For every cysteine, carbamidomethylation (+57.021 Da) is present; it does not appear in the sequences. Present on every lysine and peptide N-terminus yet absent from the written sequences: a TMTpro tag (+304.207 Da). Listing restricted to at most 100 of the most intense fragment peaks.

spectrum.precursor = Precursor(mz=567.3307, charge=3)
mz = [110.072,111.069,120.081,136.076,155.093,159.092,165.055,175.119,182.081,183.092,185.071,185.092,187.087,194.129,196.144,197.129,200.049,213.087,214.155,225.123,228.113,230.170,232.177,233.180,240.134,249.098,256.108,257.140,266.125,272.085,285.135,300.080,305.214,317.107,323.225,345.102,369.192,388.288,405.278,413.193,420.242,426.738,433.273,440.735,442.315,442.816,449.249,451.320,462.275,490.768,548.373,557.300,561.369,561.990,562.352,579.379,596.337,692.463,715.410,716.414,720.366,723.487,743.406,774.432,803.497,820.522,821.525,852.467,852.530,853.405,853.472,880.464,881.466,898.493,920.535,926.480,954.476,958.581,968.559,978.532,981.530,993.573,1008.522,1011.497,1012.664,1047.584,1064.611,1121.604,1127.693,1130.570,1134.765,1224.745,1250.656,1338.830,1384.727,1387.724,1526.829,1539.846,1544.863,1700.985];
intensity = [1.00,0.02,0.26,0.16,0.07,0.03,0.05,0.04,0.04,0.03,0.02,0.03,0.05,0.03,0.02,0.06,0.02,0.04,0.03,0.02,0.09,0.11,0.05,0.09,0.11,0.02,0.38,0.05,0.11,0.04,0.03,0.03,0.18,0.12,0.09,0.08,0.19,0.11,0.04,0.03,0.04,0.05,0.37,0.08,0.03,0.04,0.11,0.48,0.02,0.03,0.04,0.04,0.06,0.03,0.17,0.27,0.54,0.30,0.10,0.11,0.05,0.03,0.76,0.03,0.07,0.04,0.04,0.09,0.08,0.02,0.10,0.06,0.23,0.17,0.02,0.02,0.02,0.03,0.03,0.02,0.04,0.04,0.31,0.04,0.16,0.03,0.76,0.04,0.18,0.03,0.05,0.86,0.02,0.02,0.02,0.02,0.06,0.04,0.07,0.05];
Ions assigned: {"y1 +K": 451.32, "y2 +Q": 579.38, "y3 +L": 692.46, "y4 +Q": 820.52, "b1 +Q": 433.27, "b2 +Y": 596.34, "b3 +F": 743.41, "b4 +H": 880.46, "b4^2": 440.74, "b5 +Q": 1008.52, "b6 +L": 1121.60, "y2-H2O": 561.37, "y2-NH3": 562.35, "y4-NH3": 803.50, "a1": 405.28, "a3": 715.41, "a4": 852.47, "int. FH-CO": 257.14, "int. HQ": 266.13, "int. FH": 285.14, "int. FHQ": 413.19, "H immonium": 110.07, "F immonium": 120.08, "Y immonium": 136.08, "tag ion": 305.21, "y4+i": 821.53}
Peptide call: QYFHQLQK
How sure: very high
Mods: only the fixed ones | Elemental formula: C67[13C]14H124N16[15N]4O19 | Precursor mass error: +0.0 ppm | Share of listed intensity explained: 48% | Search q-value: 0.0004 | Organism: Python bivittatus | Precursor neutral mass: 1698.970 Da | Residues whose order the peaks leave open: none

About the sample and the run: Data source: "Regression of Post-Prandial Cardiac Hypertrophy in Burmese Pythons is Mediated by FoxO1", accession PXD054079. The sample originates from Python bivittatus. Experimental condition: material: heart ventricle tissue; mixed: pooled feeding timepoints (TMT multiplex). Digestion enzyme: trypsin. The instrument in this experiment was Q Exactive HF-X. Charge deconvolution was applied to those fragments whose charge was readable.